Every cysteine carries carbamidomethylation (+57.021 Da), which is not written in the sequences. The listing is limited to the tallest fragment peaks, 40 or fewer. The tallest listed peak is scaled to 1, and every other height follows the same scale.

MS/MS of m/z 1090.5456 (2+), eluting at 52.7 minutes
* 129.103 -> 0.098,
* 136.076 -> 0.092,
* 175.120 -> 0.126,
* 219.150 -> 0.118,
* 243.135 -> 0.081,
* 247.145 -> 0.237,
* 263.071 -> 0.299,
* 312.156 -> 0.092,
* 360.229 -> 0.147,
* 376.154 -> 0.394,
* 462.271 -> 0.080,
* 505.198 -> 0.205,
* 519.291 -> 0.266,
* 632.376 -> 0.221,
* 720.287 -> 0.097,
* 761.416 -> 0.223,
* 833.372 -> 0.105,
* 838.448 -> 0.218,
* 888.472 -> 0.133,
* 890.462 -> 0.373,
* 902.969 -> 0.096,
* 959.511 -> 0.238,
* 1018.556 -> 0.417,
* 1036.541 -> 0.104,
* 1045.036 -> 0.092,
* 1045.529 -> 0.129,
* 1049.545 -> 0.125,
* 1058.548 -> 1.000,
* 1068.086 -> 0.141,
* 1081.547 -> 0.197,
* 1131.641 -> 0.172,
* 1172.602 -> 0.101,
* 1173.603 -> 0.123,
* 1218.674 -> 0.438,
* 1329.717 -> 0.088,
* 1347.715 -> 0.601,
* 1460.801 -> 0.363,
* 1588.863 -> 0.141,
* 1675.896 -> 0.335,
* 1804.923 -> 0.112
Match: M(+15.99)DLESQIESLKEELGSLSR [0.99]
Modifications: oxidation on M1; Precursor error: +4.0 ppm; Matched intensity: 81%; Bond coverage: 15 of 18; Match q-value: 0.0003; Protein match: Phakinin (BFSP2, Q13515); Residues: 221-239; Taxon: Homo sapiens; Precursor neutral mass: 2179.077 Da
Peak annotations: {"y1": 175.120, "internal LE": 243.135, "b2": 263.071, "b3-CH4SO": 312.156, "b3": 376.154, "y4": 462.271, "b4": 505.198, "y5": 519.291, "y6": 632.376, "b6": 720.287, "y7": 761.416, "b7": 833.372, "y15²⁺": 838.448, "y8": 890.462, "y16²⁺": 902.969, "y17²⁺": 959.511, "y9": 1018.556, "precursor-CH4SO²⁺": 1058.548, "precursor-H2O²⁺": 1081.547, "y10": 1131.641, "y11": 1218.674, "y12-H2O": 1329.717, "y12": 1347.715, "y13": 1460.801, "y14": 1588.863, "y15": 1675.896, "y16": 1804.923}

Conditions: The sample was prepared from Homo sapiens. Conditions of this sample: material: lens fiber cells; extract: urea-insoluble fraction; lens region: inner nucleus. enzyme=trypsin. MS/MS on Q Exactive, fragmentation by HCD.